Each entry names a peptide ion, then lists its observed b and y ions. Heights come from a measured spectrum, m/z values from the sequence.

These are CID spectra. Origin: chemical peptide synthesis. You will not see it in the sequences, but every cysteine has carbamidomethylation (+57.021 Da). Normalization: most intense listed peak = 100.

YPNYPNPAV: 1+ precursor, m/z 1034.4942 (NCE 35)
749.325(100) [b(6)]
497.272(92) [y(5)]
538.230(43) [b(4)]
660.335(40) [y(6)]
917.415(38) [b(8)]
871.431(26) [y(8)]
375.166(20) [b(3)]
774.378(12) [y(7)]
635.282(5) [b(5)]
400.219(4) [y(4)]
846.378(3) [b(7)]

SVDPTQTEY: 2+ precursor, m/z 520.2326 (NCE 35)
628.294(100) [b(6)]
412.171(80) [y(3)]
858.384(74) [b(8)]
182.081(48) [y(1)]
738.330(29) [y(6)]
729.341(13) [b(7)]
302.135(11) [b(3)]
500.235(11) [b(5)]
540.230(9) [y(4)]
853.357(8) [y(7)]
311.124(6) [y(2)]
187.108(4) [b(2)]
641.278(3) [y(5)]
399.187(2) [b(4)]

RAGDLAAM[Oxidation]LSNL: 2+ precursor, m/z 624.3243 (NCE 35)
1002.504(100) [b(10)]
802.388(98) [b(8)]
915.472(95) [b(9)]
584.315(68) [b(6)]
593.296(65) [y(5)]
655.352(60) [b(7)]
558.777(56) [b(11)++]
458.239(48) [b(9)++]
446.261(32) [y(4)]
664.333(31) [y(6)]
246.145(30) [y(2)]
333.177(27) [y(3)]
501.755(27) [b(10)++]
513.278(26) [b(5)]
401.697(17) [b(8)++]
400.194(14) [b(4)]
735.371(14) [y(7)]
848.455(8) [y(8)]
1116.547(6) [b(11)]
228.146(5) [b(2)]
1020.503(3) [y(10)]
285.167(1) [b(3)]
328.180(1) [b(7)++]

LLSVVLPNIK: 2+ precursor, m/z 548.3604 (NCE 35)
869.545(100) [y(8)]
683.445(70) [y(6)]
471.293(64) [y(4)]
584.377(46) [y(5)]
625.428(33) [b(6)]
227.175(29) [b(2)]
512.344(21) [b(5)]
782.513(13) [y(7)]
413.276(11) [b(4)]
314.207(8) [b(3)]
435.276(7) [y(8)++]
949.608(6) [b(9)]
491.818(2) [y(9)++]

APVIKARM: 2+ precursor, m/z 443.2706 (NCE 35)
407.752(100) [y(7)++]
618.376(59) [y(5)]
377.197(54) [y(3)]
505.292(48) [y(4)]
717.444(25) [y(6)]
368.745(22) [b(7)++]
268.166(18) [b(3)]
359.226(17) [y(6)++]
169.097(15) [b(2)]
381.250(12) [b(4)]
309.691(7) [y(5)++]
580.382(7) [b(6)]
306.159(3) [y(2)]
509.345(2) [b(5)]
814.497(2) [y(7)]
736.483(1) [b(7)]

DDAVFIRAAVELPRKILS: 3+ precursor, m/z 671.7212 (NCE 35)
806.998(100) [y(14)++]
856.533(69) [y(15)++]
713.467(67) [y(6)]
892.051(60) [y(16)++]
1187.605(40) [b(11)]
413.779(38) [y(7)++]
302.098(36) [b(3)]
898.015(29) [b(16)++]
733.464(27) [y(13)++]
841.473(27) [b(15)++]
955.594(27) [y(8)]
826.551(22) [y(7)]
954.557(22) [b(17)++]
959.495(22) [b(9)]
231.061(18) [b(2)]
401.167(13) [b(4)]
598.872(13) [y(11)++]
888.457(13) [b(8)]
527.835(11) [y(9)++]
777.425(11) [b(14)++]
949.565(11) [y(17)++]
1058.563(11) [b(10)]
357.237(9) [y(6)++]
548.235(9) [b(5)]
563.353(9) [y(10)++]
616.414(9) [y(5)]
650.848(9) [b(12)++]
594.306(7) [b(11)++]
1054.662(7) [y(9)]
219.134(4) [y(2)]
444.732(4) [b(8)++]
478.300(4) [y(8)++]
480.251(4) [b(9)++]
529.785(4) [b(10)++]
661.319(4) [b(6)]
817.420(4) [b(7)]
1125.699(4) [y(10)]
1300.690(4) [b(12)]
409.214(2) [b(7)++]
460.313(2) [y(4)]

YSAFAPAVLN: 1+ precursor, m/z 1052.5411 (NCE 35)
920.488(100) [b(9)]
513.303(91) [y(5)]
807.404(87) [b(8)]
584.340(20) [y(6)]
708.335(12) [b(7)]
731.409(6) [y(7)]
802.446(6) [y(8)]
540.245(5) [b(5)]
637.298(2) [b(6)]

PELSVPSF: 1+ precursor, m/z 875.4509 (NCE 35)
526.287(100) [b(5)]
710.372(67) [b(7)]
340.187(49) [b(3)]
350.171(19) [y(3)]
623.340(11) [b(6)]
427.219(10) [b(4)]
449.239(7) [y(4)]
649.356(4) [y(6)]
253.118(2) [y(2)]
536.271(2) [y(5)]
778.398(2) [y(7)]

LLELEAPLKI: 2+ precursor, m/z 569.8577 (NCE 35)
912.540(100) [y(8)]
470.334(59) [y(4)]
669.382(48) [b(6)]
670.413(47) [y(6)]
879.519(46) [b(8)]
541.371(41) [y(5)]
783.497(41) [y(7)]
227.175(34) [b(2)]
598.345(28) [b(5)]
1007.614(26) [b(9)]
356.218(25) [b(3)]
504.310(19) [b(9)++]
469.302(18) [b(4)]
260.197(15) [y(2)]
456.774(8) [y(8)++]
1025.624(4) [y(9)]
513.316(3) [y(9)++]
766.435(3) [b(7)]
373.281(2) [y(3)]

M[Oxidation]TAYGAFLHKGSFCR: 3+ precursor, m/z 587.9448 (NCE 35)
757.372(100) [y(13)++]
721.854(80) [y(12)++]
640.808(65) [b(12)++]
569.250(43) [y(4)]
576.293(43) [y(9)++]
807.896(23) [y(14)++]
626.271(17) [y(5)]
249.090(16) [b(2)]
568.781(14) [b(10)++]
1004.509(13) [y(8)]
502.758(11) [y(8)++]
758.318(11) [b(7)]
446.216(10) [y(7)++]
794.358(10) [b(14)++]
320.127(9) [b(3)]
483.191(8) [b(4)]
754.366(8) [y(6)]
377.687(7) [y(6)++]
611.249(7) [b(6)]
482.218(6) [y(3)]
540.212(6) [b(5)]
714.342(6) [b(13)++]
504.734(3) [b(9)++]
891.425(3) [y(7)]
175.119(2) [y(1)]
313.639(2) [y(5)++]
871.402(2) [b(8)]
241.613(1) [y(3)++]
285.129(1) [y(4)++]
597.292(1) [b(11)++]
1008.461(1) [b(9)]

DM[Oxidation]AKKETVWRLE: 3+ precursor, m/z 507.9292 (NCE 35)
603.325(100) [y(4)]
630.359(62) [y(10)++]
702.393(22) [y(5)]
302.166(19) [y(4)++]
460.231(13) [b(8)++]
631.322(13) [b(10)++]
417.246(11) [y(3)]
263.070(10) [b(2)]
530.793(10) [y(8)++]
703.877(10) [y(11)++]
803.441(10) [y(6)]
351.700(8) [y(5)++]
410.697(8) [b(7)++]
594.840(8) [y(9)++]
360.173(6) [b(6)++]
590.297(6) [b(5)]
687.864(6) [b(11)++]
334.107(5) [b(3)]
719.339(5) [b(6)]
261.145(3) [y(2)]
402.224(3) [y(6)++]
932.484(3) [y(7)]
462.202(2) [b(4)]
466.745(2) [y(7)++]
553.271(2) [b(9)++]